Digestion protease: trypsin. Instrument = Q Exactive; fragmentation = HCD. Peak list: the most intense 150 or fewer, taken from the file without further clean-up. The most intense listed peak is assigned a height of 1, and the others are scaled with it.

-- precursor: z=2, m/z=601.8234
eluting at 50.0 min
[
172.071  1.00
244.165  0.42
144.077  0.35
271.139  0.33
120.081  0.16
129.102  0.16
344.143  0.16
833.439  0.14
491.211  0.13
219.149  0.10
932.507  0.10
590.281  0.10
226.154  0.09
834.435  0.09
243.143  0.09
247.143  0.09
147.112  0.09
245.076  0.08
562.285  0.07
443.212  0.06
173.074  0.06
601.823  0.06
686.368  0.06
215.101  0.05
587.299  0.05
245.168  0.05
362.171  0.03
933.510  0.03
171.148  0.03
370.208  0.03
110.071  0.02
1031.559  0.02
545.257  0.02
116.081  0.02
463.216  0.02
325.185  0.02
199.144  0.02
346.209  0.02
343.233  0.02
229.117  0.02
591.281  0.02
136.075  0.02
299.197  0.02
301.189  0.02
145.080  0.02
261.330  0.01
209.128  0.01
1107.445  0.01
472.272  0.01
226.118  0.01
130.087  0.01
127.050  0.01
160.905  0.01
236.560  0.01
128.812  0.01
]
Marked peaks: 147.112 (y1+ +K); 244.165 (y2+ +P); 343.233 (y3+ +V); 472.272 (y4+ +E); 587.299 (y5+ +D); 686.368 (y6+ +V); 833.439 (y7+ +F); 932.507 (y8+ +V); 172.071 (b2+ +[+57.0215]-GG); 271.139 (b3+ +V); 370.208 (b4+ +V); 129.102 (y1-H2O+); 130.087 (y1-NH3+); 226.154 (y2-H2O+); 144.077 (a2+); 243.143 (a3+); 601.823 (precursor++); 171.148 (internal-VV-CO); 199.144 (internal-VV); 215.101 (internal-VD); 219.149 (internal-VF-CO); 229.117 (internal-EV); 245.076 (internal-DE); 247.143 (internal-VF); 344.143 (internal-VDE); 346.209 (internal-VVF); 362.171 (internal-FVD); 443.212 (internal-VDEV); 491.211 (internal-FVDE); 120.081 (imm F); 145.080 (a2+ 13C); 173.074 (b2+ 13C); 245.168 (y2+ 13C); 834.435 (y7+ 13C); 933.510 (y8+ 13C)
Call: [+57.0215]-GGVVFVDEVPK
Chance of being right: 0.70